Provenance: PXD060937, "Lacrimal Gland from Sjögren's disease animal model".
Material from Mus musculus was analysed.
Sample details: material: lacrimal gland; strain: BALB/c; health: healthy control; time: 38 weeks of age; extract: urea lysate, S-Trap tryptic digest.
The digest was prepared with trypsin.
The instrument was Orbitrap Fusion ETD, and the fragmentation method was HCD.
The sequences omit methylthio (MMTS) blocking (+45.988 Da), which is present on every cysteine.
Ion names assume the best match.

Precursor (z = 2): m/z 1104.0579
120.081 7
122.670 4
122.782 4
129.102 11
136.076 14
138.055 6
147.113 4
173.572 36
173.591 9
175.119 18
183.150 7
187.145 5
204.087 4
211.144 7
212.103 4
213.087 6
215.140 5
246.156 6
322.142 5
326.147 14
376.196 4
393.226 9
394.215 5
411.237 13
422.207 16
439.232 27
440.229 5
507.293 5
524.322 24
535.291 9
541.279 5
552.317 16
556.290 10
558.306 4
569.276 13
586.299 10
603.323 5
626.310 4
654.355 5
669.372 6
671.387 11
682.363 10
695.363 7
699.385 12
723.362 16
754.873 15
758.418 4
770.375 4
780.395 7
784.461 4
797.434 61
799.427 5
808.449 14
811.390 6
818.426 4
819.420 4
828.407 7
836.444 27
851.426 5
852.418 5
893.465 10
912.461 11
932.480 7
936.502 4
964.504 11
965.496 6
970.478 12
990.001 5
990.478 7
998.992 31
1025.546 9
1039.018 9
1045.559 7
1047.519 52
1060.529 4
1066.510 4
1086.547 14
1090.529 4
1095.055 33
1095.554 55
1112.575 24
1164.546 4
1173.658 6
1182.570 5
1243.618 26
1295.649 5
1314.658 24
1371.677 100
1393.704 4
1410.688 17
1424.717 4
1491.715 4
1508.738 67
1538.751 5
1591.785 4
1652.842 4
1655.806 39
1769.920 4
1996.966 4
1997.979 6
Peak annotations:
y12	1371.677
y13	1508.738
y6	797.434
b11	1095.554
y19++	1047.519
y14	1655.806
precursor-H2O++	1095.055
y18++	998.992
b5	439.232
b8	836.444
y10	1243.618
a6	524.322
y9	1112.575
y11	1314.658
y1	175.119
b14	1410.688
b6	552.317
b5-NH3	422.207
y13++	754.873
PGGN internal	326.147
Y immonium	136.076
a8	808.449
a5	411.237
y17++	970.478
b7	699.385
b10	964.504
a7	671.387
y7	912.461
b7-NH3	682.363
y4	556.290
PGGNIF internal	586.299
b9	893.465
y3	393.226
y8	1025.546
b6-NH3	535.291
F immonium	120.081
y14++	828.407
y18-NH3++	990.478
b2	211.144
a2	183.150
y18 M+1	1997.979
y5	669.372
y2	246.156
b12	1182.570
b15	1538.751
PGG internal	212.103
y18	1996.966
b8-NH3	819.420
y3-NH3	376.196
b8-H2O	818.426
y13-NH3	1491.715
Suggested sequence: LPGGNIFHGAMSLDQLYFAR
ID confidence: 0.99
PTMs: none; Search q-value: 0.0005; Taxon: Mus musculus; Stretches of unproven order: G4-N5